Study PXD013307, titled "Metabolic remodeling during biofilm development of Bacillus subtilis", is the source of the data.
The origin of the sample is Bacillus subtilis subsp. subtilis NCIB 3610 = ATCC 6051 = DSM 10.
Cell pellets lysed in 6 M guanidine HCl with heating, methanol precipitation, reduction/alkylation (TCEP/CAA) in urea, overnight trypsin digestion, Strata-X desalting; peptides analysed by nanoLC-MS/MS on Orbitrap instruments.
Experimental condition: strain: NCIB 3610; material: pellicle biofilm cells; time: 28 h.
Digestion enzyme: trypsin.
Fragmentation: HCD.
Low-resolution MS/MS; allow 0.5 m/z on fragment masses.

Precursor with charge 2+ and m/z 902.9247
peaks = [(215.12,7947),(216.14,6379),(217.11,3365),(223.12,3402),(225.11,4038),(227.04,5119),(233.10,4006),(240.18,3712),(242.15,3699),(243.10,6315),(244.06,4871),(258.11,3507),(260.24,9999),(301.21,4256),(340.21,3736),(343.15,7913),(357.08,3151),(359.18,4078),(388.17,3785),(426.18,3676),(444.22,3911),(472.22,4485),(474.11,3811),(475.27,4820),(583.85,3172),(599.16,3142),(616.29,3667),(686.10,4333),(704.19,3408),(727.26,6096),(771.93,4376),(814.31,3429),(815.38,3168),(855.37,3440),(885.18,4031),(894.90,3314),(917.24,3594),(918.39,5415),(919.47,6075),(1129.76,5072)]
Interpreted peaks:
ion	m/z
y2+ +LK	260.24
y3+ +V	359.18
y5+ +QE	616.29
y2-H2O+	242.15
b3-H2O+	357.08
Plausible peptides:
- MDQGNMFDHIQEVLK (weak)